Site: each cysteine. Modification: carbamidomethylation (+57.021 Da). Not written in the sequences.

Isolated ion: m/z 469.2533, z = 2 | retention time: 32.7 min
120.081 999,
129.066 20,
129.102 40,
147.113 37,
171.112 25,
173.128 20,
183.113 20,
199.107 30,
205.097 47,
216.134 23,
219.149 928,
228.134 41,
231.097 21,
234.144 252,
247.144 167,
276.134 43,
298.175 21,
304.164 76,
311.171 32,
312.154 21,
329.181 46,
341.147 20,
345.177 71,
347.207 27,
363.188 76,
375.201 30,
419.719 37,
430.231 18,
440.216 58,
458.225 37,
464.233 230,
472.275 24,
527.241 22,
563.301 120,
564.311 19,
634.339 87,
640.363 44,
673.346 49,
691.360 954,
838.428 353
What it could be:
#1 VFGAVTESK - almost certain
Explained intensity: 93%
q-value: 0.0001
Source protein: RRM domain-containing protein (AXG93_2415s1390, A0A176VUT7)
Species: Marchantia polymorpha
Neutral mass: 936.492 Da
Order not fixed by the main ion series: none
Identified fragments:
ion	m/z
immonium F	120.081
y7	691.360
a2	219.149
y8	838.428
y2	234.144
y4	464.233
b2	247.144
y5	563.301
y6	634.339
b3	304.164
y3	363.188
y3-H2O	345.177
y7-H2O	673.346
internal FG	205.097
internal GAVT	329.181
internal FGA	276.134
internal GAV	228.134
y1-H2O	129.102
y1	147.113
y8 2+	419.719
b4	375.201
a4	347.207
internal AV	171.112
y2-H2O	216.134
internal TE	231.097
internal GA	129.066

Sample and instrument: The sample was sourced from Marchantia polymorpha. Experimental condition: run type: fraction series; material: thallus with rhizoids; pooled conditions: Tak-1, Tak-2, Mpfer-1, Mpmri-1; extract: strong cation exchange fractionation; fraction: SCX fraction 5. Digest: trypsin. Instrument = Q Exactive Plus; fragmentation = HCD.